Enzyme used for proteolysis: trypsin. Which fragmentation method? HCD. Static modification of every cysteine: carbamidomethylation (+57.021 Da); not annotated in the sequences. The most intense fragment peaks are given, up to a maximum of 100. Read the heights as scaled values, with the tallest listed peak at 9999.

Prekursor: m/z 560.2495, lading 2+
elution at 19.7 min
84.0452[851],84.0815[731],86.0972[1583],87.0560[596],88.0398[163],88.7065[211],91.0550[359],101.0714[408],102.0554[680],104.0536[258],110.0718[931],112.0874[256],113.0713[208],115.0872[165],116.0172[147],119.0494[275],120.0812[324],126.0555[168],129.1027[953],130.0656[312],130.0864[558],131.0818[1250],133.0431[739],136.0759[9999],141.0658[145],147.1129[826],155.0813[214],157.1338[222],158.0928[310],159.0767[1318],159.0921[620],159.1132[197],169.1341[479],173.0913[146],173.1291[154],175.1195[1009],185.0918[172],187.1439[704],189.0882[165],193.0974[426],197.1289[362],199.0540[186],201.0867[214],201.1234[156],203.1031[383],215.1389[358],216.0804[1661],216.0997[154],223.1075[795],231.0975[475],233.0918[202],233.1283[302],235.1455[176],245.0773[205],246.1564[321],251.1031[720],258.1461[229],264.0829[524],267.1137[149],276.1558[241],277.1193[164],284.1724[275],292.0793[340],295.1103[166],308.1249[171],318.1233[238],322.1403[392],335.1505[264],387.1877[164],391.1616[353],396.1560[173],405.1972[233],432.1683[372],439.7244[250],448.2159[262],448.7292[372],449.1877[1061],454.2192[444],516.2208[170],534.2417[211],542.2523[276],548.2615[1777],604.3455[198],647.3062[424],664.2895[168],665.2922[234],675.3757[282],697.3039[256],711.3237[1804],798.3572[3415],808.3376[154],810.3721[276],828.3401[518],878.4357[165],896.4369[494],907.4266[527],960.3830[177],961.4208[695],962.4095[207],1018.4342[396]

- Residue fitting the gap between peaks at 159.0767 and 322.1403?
  They sit 163.0636 apart, and that matches tyrosine (Y) (residue mass 163.0633).

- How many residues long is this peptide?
  Residue count: 9.

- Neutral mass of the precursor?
  It is 1118.484 Da, since (m/z − 1.00728) × 2 gives that value.

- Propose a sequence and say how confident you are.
  TGYSYVNCR (prob. 99%)

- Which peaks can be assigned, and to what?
  175.1195 = y1; 335.1505 = y2; 548.2615 = y4; 711.3237 = y5; 798.3572 = y6; 961.4208 = y7; 1018.4342 = y8; 159.0767 = b2; 322.1403 = b3; 158.0928 = y1-NH3; 318.1233 = y2-NH3; 432.1683 = y3-NH3; 141.0658 = b2-H2O; 391.1616 = b4-H2O; 131.0818 = a2; 223.1075 = internal YS-CO; 233.0918 = internal YS-H2O; 251.1031 = internal YS; 308.1249 = internal GYS; 87.0560 = imm. N; 112.0874 = imm. R-NH3; 133.0431 = imm. C(cam); 136.0759 = imm. Y
Probably co-isolated: CMMYEEEK [z=2] - 147.1129 = y1; 276.1558 = y2; 292.0793 = b2; 405.1972 = y3; 534.2417 = y4; 697.3039 = y5; 828.3401 = y6